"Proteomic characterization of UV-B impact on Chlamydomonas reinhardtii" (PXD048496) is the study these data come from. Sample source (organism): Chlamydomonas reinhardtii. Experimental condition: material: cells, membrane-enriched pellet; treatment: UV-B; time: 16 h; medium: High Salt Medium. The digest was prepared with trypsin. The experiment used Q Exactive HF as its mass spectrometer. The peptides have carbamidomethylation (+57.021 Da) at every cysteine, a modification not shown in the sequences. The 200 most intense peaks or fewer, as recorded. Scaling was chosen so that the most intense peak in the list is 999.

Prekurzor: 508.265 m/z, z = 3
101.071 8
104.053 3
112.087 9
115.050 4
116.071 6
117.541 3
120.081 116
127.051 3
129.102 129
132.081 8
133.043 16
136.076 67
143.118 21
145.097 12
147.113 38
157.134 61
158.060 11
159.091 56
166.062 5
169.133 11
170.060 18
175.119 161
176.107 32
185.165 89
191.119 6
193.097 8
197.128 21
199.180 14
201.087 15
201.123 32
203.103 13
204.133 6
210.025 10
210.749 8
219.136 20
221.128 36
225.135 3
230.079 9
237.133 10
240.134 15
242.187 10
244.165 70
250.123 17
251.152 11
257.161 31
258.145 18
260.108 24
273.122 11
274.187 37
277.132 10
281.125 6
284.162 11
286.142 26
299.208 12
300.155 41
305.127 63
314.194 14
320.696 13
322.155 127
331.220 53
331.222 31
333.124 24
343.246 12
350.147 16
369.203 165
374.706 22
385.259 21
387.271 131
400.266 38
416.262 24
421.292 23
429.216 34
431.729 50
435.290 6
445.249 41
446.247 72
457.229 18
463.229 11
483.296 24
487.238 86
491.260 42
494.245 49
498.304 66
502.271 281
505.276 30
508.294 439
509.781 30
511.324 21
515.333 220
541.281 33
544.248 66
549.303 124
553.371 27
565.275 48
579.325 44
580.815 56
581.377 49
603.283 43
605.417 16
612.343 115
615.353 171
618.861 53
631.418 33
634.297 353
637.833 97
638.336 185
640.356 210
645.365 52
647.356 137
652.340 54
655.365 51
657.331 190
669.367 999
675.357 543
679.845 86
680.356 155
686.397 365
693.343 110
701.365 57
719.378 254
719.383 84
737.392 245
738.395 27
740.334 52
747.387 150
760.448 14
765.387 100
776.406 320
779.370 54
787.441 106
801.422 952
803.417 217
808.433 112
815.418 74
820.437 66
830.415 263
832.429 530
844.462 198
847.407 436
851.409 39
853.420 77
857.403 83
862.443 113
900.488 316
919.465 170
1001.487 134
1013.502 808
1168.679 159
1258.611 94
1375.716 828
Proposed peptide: FTNRDITCQIVR
Probability: 99%
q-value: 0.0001
From protein: Large ribosomal subunit protein uL18 C-terminal eukaryotes domain-containing protein (CHLRE_14g621450v5, A8HP55)
Residues: 55-66
Species: Chlamydomonas reinhardtii
Identified fragments:
m/z 1375.716: y11
m/z 675.357: y5
m/z 634.297: b5
m/z 776.406: y6
m/z 502.271: prec-H2O+++
m/z 830.415: b7-H2O
m/z 515.333: y4
m/z 175.119: y1
m/z 747.387: b6
m/z 387.271: y3
m/z 120.081: immonium F
m/z 637.833: y10++
m/z 679.845: y11-NH3++
m/z 719.383: a6
m/z 498.304: y4-NH3
m/z 580.815: y9++
m/z 494.245: y8-NH3++
m/z 445.249: y7++
m/z 274.187: y2
m/z 221.128: a2
m/z 257.161: y2-NH3
m/z 133.043: immonium C(cam)
m/z 112.087: immonium R-NH3
m/z 101.071: immonium Q
Probable co-eluting peptide: LVDALGGVNR/2 at m/z 507.29, with y6 615.353, y7 686.397, y8 801.422, y9 900.488